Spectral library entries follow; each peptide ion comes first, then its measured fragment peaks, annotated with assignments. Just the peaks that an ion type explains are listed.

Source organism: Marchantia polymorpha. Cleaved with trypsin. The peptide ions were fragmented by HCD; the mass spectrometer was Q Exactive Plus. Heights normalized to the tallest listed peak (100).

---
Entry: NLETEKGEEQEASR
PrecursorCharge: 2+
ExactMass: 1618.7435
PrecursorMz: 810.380
mz_values: [102.0552, 175.1188, 200.1389, 211.1065, 228.1338, 240.1341, 245.1246, 258.1432, 262.1505, 333.1877, 357.1770, 359.1909, 440.2146, 441.2027, 458.2259, 462.2304, 517.2508, 569.2556, 573.2584, 581.7657, 587.2646, 590.2895, 632.2905, 687.8099, 696.8127, 719.3293, 753.3555, 801.3719, 801.8658, 848.3713, 905.3945, 1030.4774, 1033.4871, 1162.5300, 1245.5590, 1263.5780, 1375.6085, 1392.6255]
intensity_values: [9, 13, 67, 8, 73, 6, 4, 4, 8, 16, 28, 6, 8, 5, 11, 7, 14, 11, 5, 4, 7, 13, 31, 14, 37, 21, 12, 34, 80, 10, 100, 5, 41, 24, 4, 49, 5, 29]
annotation: ["immonium E", "y1", "a2", "b2-17", "b2", "EK-18 internal", "y2-17", "EK internal", "y2", "y3", "b3", "TEK internal", "b4-18", "b4-17", "b4", "y4", "y9^2+", "b5-18", "y5-17", "y10^2+", "b5", "y5", "y11^2+", "y12-18^2+", "y12^2+", "y6", "y13^2+", "parent-18^2+", "parent-17^2+", "y7", "y8", "b9", "y9", "y10", "y11-18", "y11", "y12-17", "y12"]
Confidence in the match: 0.99

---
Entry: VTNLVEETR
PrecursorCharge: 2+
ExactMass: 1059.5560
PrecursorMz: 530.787
mz_values: [102.0551, 158.0913, 173.1282, 175.1188, 183.1125, 185.1647, 188.1015, 198.0877, 200.1390, 201.1230, 211.1066, 213.1582, 216.0977, 228.1339, 229.1169, 259.1385, 276.1662, 297.1551, 311.1689, 315.1661, 327.2017, 329.1807, 387.1954, 388.1833, 400.2552, 405.2079, 410.2392, 411.2232, 428.2502, 516.2402, 517.2249, 534.2509, 615.3073, 616.2916, 633.3189, 746.4028, 842.4345, 843.4196, 860.4467, 943.4854, 944.4682, 961.4933]
intensity_values: [4, 2, 66, 13, 14, 4, 2, 3, 23, 40, 1, 3, 21, 13, 2, 4, 29, 25, 2, 24, 6, 12, 2, 2, 10, 14, 2, 3, 12, 3, 3, 66, 2, 2, 100, 42, 2, 11, 86, 3, 7, 27]
annotation: ["immonium E", "y1-17", "a2", "y1", "b2-18", "LV-28 internal", "TN-28 internal", "TN-18 internal", "NL-28 internal", "b2", "VE-18 internal", "LV internal", "TN internal", "NL internal", "VE internal", "y2-17", "y2", "b3-18", "TNL-18 internal", "b3", "NLV internal", "TNL internal", "y3-18", "y3-17", "a4", "y3", "b4-18", "b4-17", "b4", "y4-18", "y4-17", "y4", "y5-18", "y5-17", "y5", "y6", "y7-18", "y7-17", "y7", "y8-18", "y8-17", "y8"]
Confidence in the match: 0.99

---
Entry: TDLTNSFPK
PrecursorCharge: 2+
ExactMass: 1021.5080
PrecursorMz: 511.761
mz_values: [120.0808, 129.1021, 130.0861, 147.1125, 189.0865, 199.0716, 217.0812, 226.1546, 244.1648, 330.1673, 391.2320, 478.2670, 592.3099, 693.3552, 806.4378, 921.4634]
intensity_values: [87, 57, 86, 59, 59, 8, 100, 30, 97, 13, 11, 11, 27, 79, 63, 24]
annotation: ["immonium F", "y1-18", "y1-17", "y1", "a2", "b2-18", "b2", "y2-18", "y2", "b3", "y3", "y4", "y5", "y6", "y7", "y8"]
Confidence in the match: 0.99

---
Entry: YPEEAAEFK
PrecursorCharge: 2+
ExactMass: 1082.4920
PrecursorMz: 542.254
mz_values: [102.0550, 120.0807, 129.1022, 130.0860, 136.0755, 143.0813, 147.1125, 199.1074, 201.0867, 227.1020, 233.1278, 259.0913, 261.1228, 272.1238, 276.1702, 277.1534, 294.1805, 312.1181, 330.1279, 338.1326, 348.1525, 356.1441, 390.1647, 401.1648, 405.2120, 423.2231, 427.1818, 451.7157, 460.7207, 494.2590, 498.2180, 519.2049, 565.2980, 590.2438, 627.2598, 661.2825, 676.3267, 694.3389, 790.3179, 805.3735, 823.3812, 920.4327]
intensity_values: [3, 9, 13, 8, 73, 2, 16, 15, 3, 19, 17, 1, 10, 4, 4, 1, 36, 3, 2, 1, 1, 11, 3, 4, 4, 5, 6, 5, 100, 7, 5, 3, 12, 1, 12, 1, 3, 24, 3, 5, 41, 27]
annotation: ["immonium E", "immonium F", "y1-18", "y1-17", "immonium Y", "AA internal", "y1", "PE-28 internal", "EA internal", "PE internal", "a2", "EE internal", "b2", "EAA internal", "y2-18", "y2-17", "y2", "EEA-18 internal", "EEA internal", "PEE-18 internal", "AEF internal", "PEE internal", "b3", "EEAA internal", "y3-18", "y3", "PEEA internal", "y8-18^2+", "y8^2+", "y4", "PEEAA internal", "b4", "y5", "b5", "PEEAAE internal", "b6", "y6-18", "y6", "b7", "y7-18", "y7", "y8"]
Confidence in the match: 0.99

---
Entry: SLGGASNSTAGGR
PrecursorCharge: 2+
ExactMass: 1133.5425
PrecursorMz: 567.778
mz_values: [101.0710, 112.0867, 115.0499, 129.0661, 131.0815, 141.0668, 159.0762, 173.1281, 175.1184, 186.0867, 201.1232, 258.1448, 273.1187, 289.1620, 315.1666, 323.1451, 360.1976, 458.7112, 461.2453, 548.2780, 662.3212, 749.3555, 820.3845, 877.4142, 916.4102, 934.4296]
intensity_values: [7, 6, 5, 4, 10, 6, 10, 100, 16, 4, 29, 6, 4, 6, 5, 4, 5, 5, 9, 17, 20, 38, 11, 17, 8, 79]
annotation: ["GA-28 internal", "immonium R-17", "GG internal", "GA internal", "AS-28 internal", "AS-18 internal", "AS internal", "a2", "y1", "GGA internal", "b2", "b3", "ASN internal", "y3", "b4", "y7-17^2+", "y4", "y11-18^2+", "y5", "y6", "y7", "y8", "y9", "y10", "y11-18", "y11"]
Confidence in the match: 0.99

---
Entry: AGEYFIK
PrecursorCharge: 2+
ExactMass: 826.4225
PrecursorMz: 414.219
mz_values: [101.0713, 102.0553, 120.0807, 129.0657, 129.1021, 130.0860, 136.0756, 147.1126, 230.1130, 242.1853, 258.1071, 260.1963, 350.1339, 407.2662, 422.1698, 440.1820, 497.2025, 570.3280, 681.3575, 699.3694, 738.3781, 756.3907]
intensity_values: [27, 31, 35, 68, 48, 35, 29, 69, 4, 10, 8, 57, 30, 25, 9, 13, 25, 43, 12, 28, 6, 100]
annotation: ["a2", "immonium E", "immonium F", "b2", "y1-18", "y1-17", "immonium Y", "y1", "a3", "y2-18", "b3", "y2", "GEY internal", "y3", "EYF-18 internal", "EYF internal", "GEYF internal", "y4", "y5-18", "y5", "y6-18", "y6"]
Confidence in the match: 0.99